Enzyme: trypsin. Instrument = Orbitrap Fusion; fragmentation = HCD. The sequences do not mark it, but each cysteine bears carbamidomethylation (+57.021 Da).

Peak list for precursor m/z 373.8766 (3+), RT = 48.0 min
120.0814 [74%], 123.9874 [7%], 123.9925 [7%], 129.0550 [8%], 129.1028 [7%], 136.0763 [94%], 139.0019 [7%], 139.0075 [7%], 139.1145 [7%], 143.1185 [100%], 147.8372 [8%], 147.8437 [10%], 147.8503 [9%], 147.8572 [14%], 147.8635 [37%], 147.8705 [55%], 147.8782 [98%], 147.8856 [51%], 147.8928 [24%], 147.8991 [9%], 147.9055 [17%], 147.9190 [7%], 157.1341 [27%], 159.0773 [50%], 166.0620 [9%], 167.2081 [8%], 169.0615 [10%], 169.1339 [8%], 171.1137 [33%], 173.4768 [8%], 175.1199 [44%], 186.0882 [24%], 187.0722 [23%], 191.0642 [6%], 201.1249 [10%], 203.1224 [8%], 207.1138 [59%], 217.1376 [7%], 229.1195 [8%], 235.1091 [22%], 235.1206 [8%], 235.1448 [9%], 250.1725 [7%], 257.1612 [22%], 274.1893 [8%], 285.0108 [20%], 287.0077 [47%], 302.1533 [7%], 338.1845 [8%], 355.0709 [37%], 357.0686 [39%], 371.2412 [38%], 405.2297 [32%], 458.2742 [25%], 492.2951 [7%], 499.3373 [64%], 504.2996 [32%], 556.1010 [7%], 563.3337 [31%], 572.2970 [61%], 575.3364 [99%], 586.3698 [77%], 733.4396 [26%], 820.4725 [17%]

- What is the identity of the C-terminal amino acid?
  Lysine, K.

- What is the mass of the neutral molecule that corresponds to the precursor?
  Mass (neutral) 1118.608 Da, computed as (m/z − 1.00728) × 3.

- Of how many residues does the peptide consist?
  Number of residues: 10.

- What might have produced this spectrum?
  {"LDASFSPVRK": "high, 99%"}

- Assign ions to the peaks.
  120.0814 is imm. F; 129.1028 is y1-H2O; 201.1249 is a2; 229.1195 is b2; 250.1725 is y4++; 499.3373 is y4; 586.3698 is y5; 733.4396 is y6; 820.4725 is y7

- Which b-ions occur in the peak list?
  b2.

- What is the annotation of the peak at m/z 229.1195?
  m/z 229.1195 represents b2, namely the first 2 residues (LD), charge 1+.

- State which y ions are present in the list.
  y4, y5, y6 and y7.